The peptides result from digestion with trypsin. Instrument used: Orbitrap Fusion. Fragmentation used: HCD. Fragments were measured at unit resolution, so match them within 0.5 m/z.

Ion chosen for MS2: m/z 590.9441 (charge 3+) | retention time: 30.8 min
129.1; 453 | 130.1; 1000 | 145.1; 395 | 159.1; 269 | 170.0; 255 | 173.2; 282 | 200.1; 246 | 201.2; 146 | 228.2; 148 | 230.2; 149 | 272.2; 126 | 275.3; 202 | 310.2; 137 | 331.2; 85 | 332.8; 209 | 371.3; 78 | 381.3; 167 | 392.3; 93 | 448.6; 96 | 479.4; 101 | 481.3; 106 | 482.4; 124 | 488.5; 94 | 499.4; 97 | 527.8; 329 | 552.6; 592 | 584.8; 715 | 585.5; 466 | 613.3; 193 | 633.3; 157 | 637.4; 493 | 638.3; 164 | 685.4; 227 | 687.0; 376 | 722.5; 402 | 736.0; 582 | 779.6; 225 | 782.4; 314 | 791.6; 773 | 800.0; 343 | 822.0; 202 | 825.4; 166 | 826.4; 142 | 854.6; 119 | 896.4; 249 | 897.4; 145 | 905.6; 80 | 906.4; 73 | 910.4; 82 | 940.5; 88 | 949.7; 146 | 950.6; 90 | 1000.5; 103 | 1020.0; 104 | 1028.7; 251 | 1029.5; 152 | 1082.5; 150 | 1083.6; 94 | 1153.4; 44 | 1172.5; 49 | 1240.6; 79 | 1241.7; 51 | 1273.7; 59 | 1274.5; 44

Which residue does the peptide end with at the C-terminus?
That is lysine (K).

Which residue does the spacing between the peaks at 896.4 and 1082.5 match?
The difference is 186.1, which corresponds to tryptophan (W), residue mass 186.1.

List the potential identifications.
1) ATQTESAWAEEYEKK: 0.99

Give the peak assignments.
y12 2+	736.0
y1-H2O	129.1
a2	145.1
y13 2+	800.0
b2	173.2
imm. W	159.1
y7	896.4
y11 2+	685.4
y2	275.3
y6	825.4
y8	1082.5
y7 13C	897.4
y7 2+	448.6
y8 13C	1083.6
y10	1240.6
y10 13C	1241.7
y9	1153.4

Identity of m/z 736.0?
Ion y12 2+ is the peak at m/z 736.0: the last 12 residues (TESAWAEEYEKK), charge 2+.

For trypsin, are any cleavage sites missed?
No cut occurred after K14, so the count is 1.

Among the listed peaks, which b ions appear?
b2.

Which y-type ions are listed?
y2, y6, y7, y8, y9, y10, y11, y12 and y13.